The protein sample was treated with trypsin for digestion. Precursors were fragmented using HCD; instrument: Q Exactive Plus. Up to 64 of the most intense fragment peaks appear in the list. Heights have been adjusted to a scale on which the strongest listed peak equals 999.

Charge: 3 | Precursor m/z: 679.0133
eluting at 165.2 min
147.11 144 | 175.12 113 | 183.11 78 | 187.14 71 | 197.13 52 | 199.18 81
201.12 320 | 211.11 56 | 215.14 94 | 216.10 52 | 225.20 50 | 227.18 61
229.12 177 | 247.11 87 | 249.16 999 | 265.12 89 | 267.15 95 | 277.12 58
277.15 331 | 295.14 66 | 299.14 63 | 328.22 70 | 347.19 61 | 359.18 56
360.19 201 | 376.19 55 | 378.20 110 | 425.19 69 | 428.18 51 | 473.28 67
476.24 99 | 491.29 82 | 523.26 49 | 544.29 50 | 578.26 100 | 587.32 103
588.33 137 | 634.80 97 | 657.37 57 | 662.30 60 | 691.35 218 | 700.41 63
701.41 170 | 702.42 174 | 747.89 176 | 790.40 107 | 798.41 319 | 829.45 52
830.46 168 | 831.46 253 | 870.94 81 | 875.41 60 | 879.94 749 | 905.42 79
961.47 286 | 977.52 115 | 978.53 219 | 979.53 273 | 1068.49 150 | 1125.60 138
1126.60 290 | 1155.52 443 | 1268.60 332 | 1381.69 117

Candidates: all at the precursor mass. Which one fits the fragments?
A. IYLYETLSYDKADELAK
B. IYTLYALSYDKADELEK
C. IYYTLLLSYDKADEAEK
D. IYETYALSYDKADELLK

Final answer: C, IYYTLLLSYDKADEAEK. Per candidate, the matched b and y ions number 4 for A, 8 for B, 18 for C and 5 for D.

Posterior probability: 99%
Explained peaks: 249.16 a2; 879.94 y15^2+; 1155.52 y10; 1268.60 y11; 277.15 b2; 201.12 internal-LS; 798.41 y14^2+; 961.47 y16^2+; 691.35 y12^2+; 360.19 internal-YTL-18; 747.89 y13^2+; 1068.49 y9; 147.11 y1; 1381.69 y12; 378.20 internal-YTL; 790.40 y7; 578.26 y10^2+; 476.24 y4; 634.80 y11^2+; 215.14 internal-TL; 265.12 internal-YT; 247.11 internal-YT-18; 491.29 internal-YTLL; 870.94 y15-18^2+; 199.18 internal-LL-28; 905.42 y8; 183.11 internal-LS-18; 187.14 internal-TL-28; 328.22 internal-TLL; 227.18 internal-LL; 347.19 y3; 662.30 y6; 197.13 internal-TL-18; 428.18 internal-YYT; 523.26 b4-18